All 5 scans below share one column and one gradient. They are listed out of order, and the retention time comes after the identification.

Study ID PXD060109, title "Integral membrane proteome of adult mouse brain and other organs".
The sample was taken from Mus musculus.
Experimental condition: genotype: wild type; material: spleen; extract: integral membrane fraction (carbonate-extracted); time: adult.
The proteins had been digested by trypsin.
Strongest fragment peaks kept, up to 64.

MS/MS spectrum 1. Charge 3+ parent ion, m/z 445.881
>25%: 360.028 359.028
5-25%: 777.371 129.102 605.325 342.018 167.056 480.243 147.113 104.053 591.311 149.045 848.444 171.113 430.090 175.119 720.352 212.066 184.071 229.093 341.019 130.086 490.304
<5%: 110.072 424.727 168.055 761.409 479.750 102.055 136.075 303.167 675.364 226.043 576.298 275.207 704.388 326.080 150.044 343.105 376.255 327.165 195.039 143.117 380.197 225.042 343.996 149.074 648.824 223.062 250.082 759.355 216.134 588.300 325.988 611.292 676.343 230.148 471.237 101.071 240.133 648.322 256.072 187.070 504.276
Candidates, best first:
- NNMQSGVN[+0.9840]NTKK (confidence 0.85)
- NNMQSGVNN[+0.9840]TKK (confidence 0.15)
The doubt is over which residue is modified.
Peak identities (best match): y1 at 147.113; y2 at 275.207; y3 at 376.255; y4 at 490.304; y5 at 605.325; y5^2 at 303.167; y6 at 704.388; y7 at 761.409; y8 at 848.444; y8^2 at 424.727; y11^2 at 611.292; b2 at 229.093; y1-18 at 129.102; y1-17 at 130.086; y5-17 at 588.300; y9-18^2 at 479.750; y9-17^2 at 480.243; b2-17 at 212.066; b3-17 at 343.105; imm Q at 101.071; imm M at 104.053
RT: 19.4 min

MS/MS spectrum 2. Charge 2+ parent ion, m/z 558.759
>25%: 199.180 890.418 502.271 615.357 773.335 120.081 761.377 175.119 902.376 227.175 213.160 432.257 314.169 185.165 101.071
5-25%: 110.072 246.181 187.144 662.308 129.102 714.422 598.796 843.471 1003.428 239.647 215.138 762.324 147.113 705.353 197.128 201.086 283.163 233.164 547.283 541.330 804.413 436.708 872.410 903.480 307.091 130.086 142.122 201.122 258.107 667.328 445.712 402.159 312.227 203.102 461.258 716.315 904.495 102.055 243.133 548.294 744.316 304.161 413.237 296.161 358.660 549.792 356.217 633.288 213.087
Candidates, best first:
- LTEGC[+47.9847]SFRR (confidence 0.90)
Peak identities: y1 at 175.119; y4^2 at 283.163; y5 at 716.315; y5^2 at 358.660; y6 at 773.335; y7 at 902.376; y8 at 1003.428; b2 at 215.138; y3-17 at 461.258; y4-17 at 548.294; b2-18 at 197.128; a2 at 187.144; imm E at 102.055; imm F at 120.081
RT: 42.8 min

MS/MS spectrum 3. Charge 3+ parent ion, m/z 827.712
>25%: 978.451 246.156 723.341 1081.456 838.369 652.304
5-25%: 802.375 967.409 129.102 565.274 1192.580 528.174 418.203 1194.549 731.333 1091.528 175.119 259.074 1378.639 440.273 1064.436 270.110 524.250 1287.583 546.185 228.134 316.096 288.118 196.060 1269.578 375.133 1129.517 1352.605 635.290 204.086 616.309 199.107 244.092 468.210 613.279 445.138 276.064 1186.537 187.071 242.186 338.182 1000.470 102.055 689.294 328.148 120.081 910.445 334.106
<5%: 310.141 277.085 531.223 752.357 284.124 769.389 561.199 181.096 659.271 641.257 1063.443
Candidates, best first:
- IKDC[+57.0215]VDAPTEGTLNEN[+0.9840]ASFGDAR (confidence 0.99)
Peak identities: y1 at 175.119; y2 at 246.156; y3^2 at 181.096; y4 at 418.203; y5 at 565.274; y6 at 652.304; y7 at 723.341; y8 at 838.369; y9 at 967.409; y10 at 1081.456; y13 at 1352.605; b2 at 242.186; b5 at 616.309; b6 at 731.333; b7 at 802.375; b9 at 1000.470; b10 at 1129.517; b11 at 1186.537; b12 at 1287.583; y10-18 at 1063.443; y10-17 at 1064.436; b12-18 at 1269.578; internal DA at 187.071; internal PT at 199.107; internal LN at 228.134; internal NE at 244.092; internal TEG-18 at 270.110; internal DC[+57.0215] at 276.064; internal DAP at 284.124; internal TEG at 288.118; internal PTE-18 at 310.141; internal PTE at 328.148; internal DC[+57.0215]V at 375.133; imm E at 102.055; imm F at 120.081
RT: 80.5 min

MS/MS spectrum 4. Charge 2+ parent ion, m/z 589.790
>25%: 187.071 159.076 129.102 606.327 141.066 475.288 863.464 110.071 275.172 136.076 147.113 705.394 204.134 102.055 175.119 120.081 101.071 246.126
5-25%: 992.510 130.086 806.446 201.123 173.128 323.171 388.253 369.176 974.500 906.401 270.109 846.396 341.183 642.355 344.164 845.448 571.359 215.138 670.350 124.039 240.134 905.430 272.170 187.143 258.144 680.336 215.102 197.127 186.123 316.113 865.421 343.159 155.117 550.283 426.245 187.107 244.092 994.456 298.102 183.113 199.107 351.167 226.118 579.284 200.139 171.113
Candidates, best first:
- GEEGTVMSLAGK (confidence 0.99)
Peak identities: y1 at 147.113; y2 at 204.134; y3 at 275.172; y4 at 388.253; y5 at 475.288; y6 at 606.327; y7 at 705.394; y8 at 806.446; y9 at 863.464; y10 at 992.510; b2 at 187.071; b3 at 316.113; y1-18 at 129.102; y1-17 at 130.086; y2-18 at 186.123; y2-17 at 187.107; y3-17 at 258.144; y9-18 at 845.448; y10-18 at 974.500; b3-18 at 298.102; a2 at 159.076; internal TV-28 at 173.128; internal TV-18 at 183.113; internal TV at 201.123; imm E at 102.055
RT: 71.4 min

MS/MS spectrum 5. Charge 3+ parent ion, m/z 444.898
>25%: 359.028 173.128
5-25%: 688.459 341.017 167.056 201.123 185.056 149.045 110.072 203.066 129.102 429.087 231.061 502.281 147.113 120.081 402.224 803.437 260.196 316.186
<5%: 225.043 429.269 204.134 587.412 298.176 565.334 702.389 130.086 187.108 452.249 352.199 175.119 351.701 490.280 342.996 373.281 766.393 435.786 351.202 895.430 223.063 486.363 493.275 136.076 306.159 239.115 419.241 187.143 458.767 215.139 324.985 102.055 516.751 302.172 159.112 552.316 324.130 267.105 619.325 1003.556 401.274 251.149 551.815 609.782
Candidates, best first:
- DDVSLTHLTFGK (confidence 0.99)
Peak identities: y1 at 147.113; y2 at 204.134; y3 at 351.202; y4 at 452.249; y5 at 565.334; y6 at 702.389; y6^2 at 351.701; y7 at 803.437; y7^2 at 402.224; y8^2 at 458.767; y9 at 1003.556; y9^2 at 502.281; y10^2 at 551.815; b2 at 231.061; y1-18 at 129.102; y1-17 at 130.086; y2-17 at 187.108; y9-18^2 at 493.275; a2 at 203.066; internal SLT at 302.172; internal LTH at 352.199; imm H at 110.072; imm F at 120.081; y10^2 M+1 at 552.316
RT: 93.8 min